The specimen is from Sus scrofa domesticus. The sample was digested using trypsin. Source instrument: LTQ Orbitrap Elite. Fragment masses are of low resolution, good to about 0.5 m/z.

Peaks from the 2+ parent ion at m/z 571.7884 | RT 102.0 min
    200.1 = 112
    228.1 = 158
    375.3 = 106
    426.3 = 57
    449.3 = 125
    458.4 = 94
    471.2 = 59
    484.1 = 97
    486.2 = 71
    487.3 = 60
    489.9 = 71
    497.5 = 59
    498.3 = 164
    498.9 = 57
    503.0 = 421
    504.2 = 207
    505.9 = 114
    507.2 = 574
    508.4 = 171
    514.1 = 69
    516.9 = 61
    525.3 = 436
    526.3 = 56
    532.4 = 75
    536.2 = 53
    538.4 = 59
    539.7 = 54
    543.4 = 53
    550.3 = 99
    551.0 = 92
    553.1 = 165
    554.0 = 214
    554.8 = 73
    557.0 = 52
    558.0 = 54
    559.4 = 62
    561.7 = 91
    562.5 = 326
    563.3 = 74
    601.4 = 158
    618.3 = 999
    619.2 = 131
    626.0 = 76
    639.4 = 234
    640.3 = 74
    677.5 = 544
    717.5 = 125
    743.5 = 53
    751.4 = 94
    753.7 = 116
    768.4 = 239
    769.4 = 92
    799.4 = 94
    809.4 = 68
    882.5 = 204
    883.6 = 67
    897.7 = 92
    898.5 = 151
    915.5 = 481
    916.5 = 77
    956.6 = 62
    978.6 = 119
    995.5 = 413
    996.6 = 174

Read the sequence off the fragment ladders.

The precursor appears at m/z 571.7884 with charge 2+; its neutral mass is 1141.562 Da.

Starting from water plus a proton (19.018), the y series reads from the C-terminus:
y ion 375.3: +356.3 = an unresolved gap
y ion 504.2: +128.9 = E
y ion 618.3: +114.1 = N
y ion 717.5: +99.2 = V
y ion 915.5: +198.0 = a gap that fits P + T, or V + V (order open)
Delta mass, final y ion to intact peptide (MH+): 227.1 = a gap that fits A + R, or K/Q + V, or L/I + N (order open)

b series from the N-terminal end, starting value H+ (1.007):
b2 228.1: +227.1 = a gap that fits A + R, or K/Q + V, or L/I + N (order open)
b4 426.3: +198.2 = a gap that fits P + T, or V + V (order open)
b5 525.3: +99.0 = V
b6 639.4: +114.1 = N
b7 768.4: +129.0 = E
b8 882.5: +114.1 = N
b9 995.5: +113.0 = L/I
Last b ion to whole peptide (MH+, less water): 129.1 = E

Result: [227.1][198.2]VNENLE, incomplete where a mass is shown. L stands for leucine or isoleucine, which have the same mass.

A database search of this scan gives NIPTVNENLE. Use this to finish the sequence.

- NI: calculated 227.127, observed 227.1
- PT: calculated 198.100, observed 198.2
Calculated mass 1141.562 Da; observed 1141.562 Da.

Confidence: 99%
Fragment matches:
mz,ion
618.3,y5
507.2,b5-H2O
915.5,y8
525.3,b5
995.5,b9
562.5,p-H2O++
768.4,b7
639.4,b6
504.2,y4
882.5,b8
996.6,b9 isotope
508.4,b5-H2O isotope
228.1,b2
619.2,y5 isotope
717.5,y6
978.6,b9-NH3
200.1,a2
375.3,y3
751.4,b7-NH3
769.4,b7 isotope
916.5,y8 isotope
640.3,b6 isotope
486.2,y4-H2O
883.6,b8 isotope
426.3,b4
526.3,b5 isotope